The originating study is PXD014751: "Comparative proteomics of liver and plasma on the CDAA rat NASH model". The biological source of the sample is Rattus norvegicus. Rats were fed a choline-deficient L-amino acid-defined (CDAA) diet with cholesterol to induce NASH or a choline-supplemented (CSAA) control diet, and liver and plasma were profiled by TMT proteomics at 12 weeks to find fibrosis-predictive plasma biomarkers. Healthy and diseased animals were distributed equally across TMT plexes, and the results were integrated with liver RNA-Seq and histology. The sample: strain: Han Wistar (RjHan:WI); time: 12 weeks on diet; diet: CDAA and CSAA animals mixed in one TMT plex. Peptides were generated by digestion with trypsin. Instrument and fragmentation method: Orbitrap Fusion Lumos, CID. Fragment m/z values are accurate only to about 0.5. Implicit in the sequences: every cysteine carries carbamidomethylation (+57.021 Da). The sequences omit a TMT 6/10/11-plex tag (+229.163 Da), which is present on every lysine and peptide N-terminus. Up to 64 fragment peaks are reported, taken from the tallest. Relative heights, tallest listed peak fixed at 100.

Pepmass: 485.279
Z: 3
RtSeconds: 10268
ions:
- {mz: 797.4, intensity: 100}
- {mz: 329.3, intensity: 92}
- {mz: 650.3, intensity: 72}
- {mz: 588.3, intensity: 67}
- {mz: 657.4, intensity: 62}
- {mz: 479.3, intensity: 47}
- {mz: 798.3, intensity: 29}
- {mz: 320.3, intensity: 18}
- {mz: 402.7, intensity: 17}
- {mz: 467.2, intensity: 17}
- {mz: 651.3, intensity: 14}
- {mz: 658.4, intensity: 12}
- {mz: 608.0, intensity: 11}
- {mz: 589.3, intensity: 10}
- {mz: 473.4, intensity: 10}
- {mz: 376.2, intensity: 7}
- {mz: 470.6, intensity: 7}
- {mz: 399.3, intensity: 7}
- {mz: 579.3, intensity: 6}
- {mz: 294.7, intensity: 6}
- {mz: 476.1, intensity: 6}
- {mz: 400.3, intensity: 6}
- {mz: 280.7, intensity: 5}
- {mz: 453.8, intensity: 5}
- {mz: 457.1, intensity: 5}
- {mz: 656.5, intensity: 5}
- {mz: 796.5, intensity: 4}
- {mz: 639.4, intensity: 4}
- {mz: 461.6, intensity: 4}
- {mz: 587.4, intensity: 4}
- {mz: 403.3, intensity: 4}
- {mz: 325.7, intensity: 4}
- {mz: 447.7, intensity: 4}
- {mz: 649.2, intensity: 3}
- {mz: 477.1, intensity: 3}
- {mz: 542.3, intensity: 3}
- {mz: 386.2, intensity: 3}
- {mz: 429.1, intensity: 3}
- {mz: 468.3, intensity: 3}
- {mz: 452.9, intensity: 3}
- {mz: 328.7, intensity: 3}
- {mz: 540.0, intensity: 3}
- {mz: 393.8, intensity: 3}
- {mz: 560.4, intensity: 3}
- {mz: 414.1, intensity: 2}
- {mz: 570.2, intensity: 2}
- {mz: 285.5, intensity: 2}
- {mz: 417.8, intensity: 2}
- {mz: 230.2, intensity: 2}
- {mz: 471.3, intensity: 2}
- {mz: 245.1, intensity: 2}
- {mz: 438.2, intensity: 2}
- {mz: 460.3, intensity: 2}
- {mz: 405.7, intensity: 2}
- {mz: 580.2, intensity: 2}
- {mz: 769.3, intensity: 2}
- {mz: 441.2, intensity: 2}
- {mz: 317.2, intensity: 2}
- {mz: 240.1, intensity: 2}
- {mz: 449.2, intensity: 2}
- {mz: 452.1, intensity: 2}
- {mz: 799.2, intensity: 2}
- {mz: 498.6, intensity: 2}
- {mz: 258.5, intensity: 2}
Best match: FLCFPSPK 0.40; or FLCFSPPK 0.30
The peaks leave doubt about the order of one residue pair.
Precursor neutral mass: 1452.815 Da
Identified fragments (top candidate): y_4-H2O^2+ = 320.3, y_4^2+ = 329.3, y_1 = 376.2, y_5^2+ = 402.7, y_2 = 473.4, parent-H2O^3+ = 479.3, y_3-H2O = 542.3, y_3 = 560.4, b_3 = 650.3, b_3 isotope = 651.3, y_4 = 657.4, y_4 isotope = 658.4, b_4 = 797.4, b_4 isotope = 798.3